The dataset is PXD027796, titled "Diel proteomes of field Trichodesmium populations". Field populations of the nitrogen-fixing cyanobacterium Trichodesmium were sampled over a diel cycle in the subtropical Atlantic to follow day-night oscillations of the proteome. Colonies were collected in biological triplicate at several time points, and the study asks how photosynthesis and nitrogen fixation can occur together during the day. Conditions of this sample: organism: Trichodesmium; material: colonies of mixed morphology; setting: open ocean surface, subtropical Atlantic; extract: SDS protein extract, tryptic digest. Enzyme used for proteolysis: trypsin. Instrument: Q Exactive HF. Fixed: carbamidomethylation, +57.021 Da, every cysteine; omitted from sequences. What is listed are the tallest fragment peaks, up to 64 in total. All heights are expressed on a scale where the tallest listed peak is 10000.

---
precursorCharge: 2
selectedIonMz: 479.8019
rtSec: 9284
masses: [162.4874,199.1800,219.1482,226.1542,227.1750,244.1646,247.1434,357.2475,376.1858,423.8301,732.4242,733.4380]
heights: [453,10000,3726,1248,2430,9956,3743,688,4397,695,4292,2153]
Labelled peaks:
* 199.18 = a2
* 219.15 = internal FV-CO
* 226.15 = y2-H2O
* 227.18 = b2
* 244.16 = y2
* 247.14 = internal FV
* 357.25 = y3
* 376.19 = internal FVE
* 732.42 = y6
Best hit: LIFVELPK
Confidence: 90%
Not ruled out: none close
Mods: none | Calculated mass: 957.5899 Da | Bonds covered: 3 of 7 | Residues whose order the peaks leave open: F3-E5, P7-K8